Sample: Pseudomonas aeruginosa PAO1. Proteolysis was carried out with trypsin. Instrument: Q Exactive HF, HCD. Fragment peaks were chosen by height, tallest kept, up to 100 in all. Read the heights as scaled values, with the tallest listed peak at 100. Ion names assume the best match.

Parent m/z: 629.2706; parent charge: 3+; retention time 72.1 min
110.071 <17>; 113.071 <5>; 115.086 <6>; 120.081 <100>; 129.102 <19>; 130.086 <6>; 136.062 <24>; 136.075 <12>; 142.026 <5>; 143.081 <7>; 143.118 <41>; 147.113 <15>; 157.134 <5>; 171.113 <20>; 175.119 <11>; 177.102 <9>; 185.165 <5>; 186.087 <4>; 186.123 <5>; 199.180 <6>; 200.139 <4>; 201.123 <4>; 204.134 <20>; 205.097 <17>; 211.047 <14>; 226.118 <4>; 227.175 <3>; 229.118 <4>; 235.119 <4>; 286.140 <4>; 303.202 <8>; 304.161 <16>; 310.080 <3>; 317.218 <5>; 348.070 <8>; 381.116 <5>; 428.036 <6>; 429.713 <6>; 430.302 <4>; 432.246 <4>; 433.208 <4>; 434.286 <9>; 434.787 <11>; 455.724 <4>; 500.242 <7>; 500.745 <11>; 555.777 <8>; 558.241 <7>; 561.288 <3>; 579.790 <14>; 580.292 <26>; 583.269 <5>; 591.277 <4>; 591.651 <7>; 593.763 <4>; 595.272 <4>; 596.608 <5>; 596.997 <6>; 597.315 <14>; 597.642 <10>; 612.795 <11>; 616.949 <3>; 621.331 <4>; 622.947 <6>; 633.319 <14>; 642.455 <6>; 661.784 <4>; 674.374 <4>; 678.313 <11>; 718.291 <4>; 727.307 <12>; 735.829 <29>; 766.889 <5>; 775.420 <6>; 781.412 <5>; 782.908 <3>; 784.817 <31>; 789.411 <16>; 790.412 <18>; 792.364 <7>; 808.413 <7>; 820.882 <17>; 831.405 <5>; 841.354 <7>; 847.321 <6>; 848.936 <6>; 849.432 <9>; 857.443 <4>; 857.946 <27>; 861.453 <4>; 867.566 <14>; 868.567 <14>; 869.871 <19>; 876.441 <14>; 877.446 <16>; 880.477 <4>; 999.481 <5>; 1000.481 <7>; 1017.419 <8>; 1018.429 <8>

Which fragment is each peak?
y1 +K at 147.113, y2 +G at 204.134, y3 +V at 303.202, y4 +E at 432.246, y5 +E at 561.288, y6 +L at 674.374, y7 +T at 775.420, y11++ at 661.784, y12++ +M at 727.307, y13++ +D at 784.817, y14++ +I at 841.354, y15++ +G at 869.871, b2 +FG at 205.097, b4 +ID at 433.208, y1-H2O at 129.102, y1-NH3 at 130.086, y2-H2O at 186.123, y10-H3PO4++ at 555.777, y11-H3PO4++ at 612.795, y12-H3PO4++ at 678.313, y13-H3PO4++ at 735.829, y14-H3PO4++ at 792.364, y15-H3PO4++ at 820.882, a2 at 177.102, prec-H3PO4+++ at 596.608, int(GID) at 286.140, imm. H at 110.071, imm. F at 120.081

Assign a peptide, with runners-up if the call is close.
{"FGIDMNT(+79.97)DHTLEEVGK": "98%"}

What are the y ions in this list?
y1, y2, y3, y4, y5, y6, y7, y11, y12, y13, y14 and y15.

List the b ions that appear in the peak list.
b2 and b4.

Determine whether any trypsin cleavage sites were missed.
No missed sites.

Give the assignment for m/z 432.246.
Ion y4 is the peak at m/z 432.246: the last 4 residues (EVGK), charge 1+.